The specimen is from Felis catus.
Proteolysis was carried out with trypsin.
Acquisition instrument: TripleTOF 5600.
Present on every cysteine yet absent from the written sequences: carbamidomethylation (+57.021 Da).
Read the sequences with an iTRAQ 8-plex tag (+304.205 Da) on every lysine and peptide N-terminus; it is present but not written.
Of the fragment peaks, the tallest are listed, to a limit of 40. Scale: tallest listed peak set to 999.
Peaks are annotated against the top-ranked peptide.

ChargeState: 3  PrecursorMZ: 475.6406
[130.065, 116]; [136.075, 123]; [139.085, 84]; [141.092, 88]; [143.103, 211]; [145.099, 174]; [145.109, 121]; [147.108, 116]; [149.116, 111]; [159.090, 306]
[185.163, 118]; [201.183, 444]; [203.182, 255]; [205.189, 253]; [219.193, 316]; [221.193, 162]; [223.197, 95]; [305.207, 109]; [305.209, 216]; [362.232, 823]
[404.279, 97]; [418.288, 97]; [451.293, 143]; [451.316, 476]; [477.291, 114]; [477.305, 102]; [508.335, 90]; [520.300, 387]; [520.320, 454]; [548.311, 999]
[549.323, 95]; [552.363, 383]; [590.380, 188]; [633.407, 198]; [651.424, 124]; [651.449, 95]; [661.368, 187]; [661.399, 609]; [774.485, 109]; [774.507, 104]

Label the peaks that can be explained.
y1 451.316, y2 552.363, b1 362.232, b2 548.311, b3 661.399, b4 774.485, a2 520.320, a3 633.407, W immonium 159.090, tag ion 305.209

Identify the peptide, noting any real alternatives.
1. GWILVTK, 99%

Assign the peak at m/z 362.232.
At m/z 362.232 the ion is b1, which denotes the first residue (G), charge 1+.

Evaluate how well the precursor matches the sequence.
Against the calculated m/z of 475.6410, the error is -0.9 ppm.

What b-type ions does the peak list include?
b1, b2, b3 and b4.